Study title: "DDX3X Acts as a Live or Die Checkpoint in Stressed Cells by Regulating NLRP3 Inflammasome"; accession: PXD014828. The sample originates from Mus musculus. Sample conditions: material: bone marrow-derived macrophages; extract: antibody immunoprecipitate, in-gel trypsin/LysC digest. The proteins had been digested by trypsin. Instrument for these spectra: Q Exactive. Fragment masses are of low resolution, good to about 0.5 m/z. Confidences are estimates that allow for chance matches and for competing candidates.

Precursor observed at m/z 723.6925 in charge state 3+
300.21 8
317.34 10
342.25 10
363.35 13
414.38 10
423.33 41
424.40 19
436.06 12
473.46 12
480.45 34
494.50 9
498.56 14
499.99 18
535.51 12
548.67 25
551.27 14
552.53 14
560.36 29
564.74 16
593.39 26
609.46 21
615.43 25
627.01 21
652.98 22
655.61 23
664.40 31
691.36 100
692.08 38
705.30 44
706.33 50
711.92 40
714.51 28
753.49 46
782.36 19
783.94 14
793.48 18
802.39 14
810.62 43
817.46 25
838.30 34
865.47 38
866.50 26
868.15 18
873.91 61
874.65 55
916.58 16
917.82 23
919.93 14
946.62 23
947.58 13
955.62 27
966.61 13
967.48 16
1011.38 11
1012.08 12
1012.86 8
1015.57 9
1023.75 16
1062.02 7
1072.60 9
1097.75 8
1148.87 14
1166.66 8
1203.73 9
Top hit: [Carbamidomethyl]-ADLEM[Oxidation]QIESLTEELAYLK
Match probability: 0.15
Could also be: ADLE[Carbamidomethyl]M[Oxidation]QIESLTEELAYLK (0.10); ADLEM[Oxidation]QIE[Carbamidomethyl]SLTEELAYLK (0.05)
These differ only in where the modification sits.
Measured neutral mass: 2168.056 Da
Annotated peaks, assuming the first: 423.33 y3 | 494.50 y4 | 865.47 y7 | 966.61 y8 | 1166.66 y10 | 705.30 y12^2 | 1203.73 b10 | 652.98 b11^2 | 838.30 b14^2 | 873.91 b15^2 | 955.62 b16^2 | 593.39 b10-H2O^2 | 946.62 b16-H2O^2 | 1012.08 b17^2 or y17-H2O^2 | 866.50 y7 M+1